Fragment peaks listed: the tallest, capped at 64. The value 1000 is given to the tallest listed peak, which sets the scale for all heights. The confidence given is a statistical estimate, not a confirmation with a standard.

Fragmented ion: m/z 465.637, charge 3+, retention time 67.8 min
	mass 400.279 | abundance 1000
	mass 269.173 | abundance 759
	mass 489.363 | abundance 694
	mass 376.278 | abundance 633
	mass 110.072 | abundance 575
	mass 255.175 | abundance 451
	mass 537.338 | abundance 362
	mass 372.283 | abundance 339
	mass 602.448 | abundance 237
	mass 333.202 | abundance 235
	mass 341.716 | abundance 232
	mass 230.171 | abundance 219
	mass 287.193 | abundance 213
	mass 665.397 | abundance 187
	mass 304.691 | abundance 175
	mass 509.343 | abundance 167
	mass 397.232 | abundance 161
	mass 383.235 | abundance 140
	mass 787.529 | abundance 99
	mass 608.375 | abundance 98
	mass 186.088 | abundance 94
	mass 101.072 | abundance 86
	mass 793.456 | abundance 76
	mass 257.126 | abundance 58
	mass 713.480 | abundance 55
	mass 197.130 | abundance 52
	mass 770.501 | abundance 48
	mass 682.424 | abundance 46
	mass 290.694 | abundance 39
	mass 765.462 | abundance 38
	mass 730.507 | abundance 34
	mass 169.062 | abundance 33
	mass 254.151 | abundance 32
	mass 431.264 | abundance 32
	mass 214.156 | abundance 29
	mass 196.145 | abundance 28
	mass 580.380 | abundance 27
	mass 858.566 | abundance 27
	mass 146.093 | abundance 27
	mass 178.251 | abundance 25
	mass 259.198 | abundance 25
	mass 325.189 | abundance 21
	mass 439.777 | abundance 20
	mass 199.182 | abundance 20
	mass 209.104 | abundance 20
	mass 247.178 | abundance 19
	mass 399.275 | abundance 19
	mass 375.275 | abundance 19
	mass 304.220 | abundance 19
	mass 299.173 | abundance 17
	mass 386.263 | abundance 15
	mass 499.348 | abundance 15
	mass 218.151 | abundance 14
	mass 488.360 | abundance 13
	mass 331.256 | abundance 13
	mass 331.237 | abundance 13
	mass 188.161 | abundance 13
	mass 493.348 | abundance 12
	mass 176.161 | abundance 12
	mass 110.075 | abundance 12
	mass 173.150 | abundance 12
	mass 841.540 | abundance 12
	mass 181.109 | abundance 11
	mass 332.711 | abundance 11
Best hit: [TMT6plex]-GLHAGQIIK[TMT6plex] (prob. 99%)
Mods: a TMT 6/10/11-plex tag on the N-terminus and a TMT 6/10/11-plex tag on K9
Calculated monoisotopic mass: 1393.8811 Da
Intensity explained: 82%
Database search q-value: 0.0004
Organism: Desulfitobacterium hafniense
Stretches of unproven order: none
Peak labels: b(2) 400.28, b(3)^2 269.17, y(2) 489.36, y(1) 376.28, immonium H 110.07, b(3) 537.34, a(2) 372.28, y(3) 602.45, b(5)^2 333.20, tag ion 230.17, b(1) 287.19, b(5) 665.40, b(4)^2 304.69, a(3) 509.34, b(6)^2 397.23, y(5) 787.53, b(4) 608.38, GQ internal 186.09, immonium Q 101.07, b(6) 793.46, AGQ internal 257.13, y(4)-NH3 713.48, y(5)-NH3 770.50, a(6) 765.46, y(4) 730.51, a(4) 580.38, y(6) 858.57, a(1) 259.20, HA internal 209.10, GQI internal 299.17, y(6)-NH3 841.54, HA-CO internal 181.11

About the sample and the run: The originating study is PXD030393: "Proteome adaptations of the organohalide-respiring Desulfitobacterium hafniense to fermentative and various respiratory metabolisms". The sample originates from Desulfitobacterium hafniense DCB-2. Conditions of this sample: strain: DCB-2; material: cells; extract: OFF-Gel peptide fraction; fraction: 12. Proteins were digested with trypsin. Instrument: Orbitrap Fusion Lumos, HCD.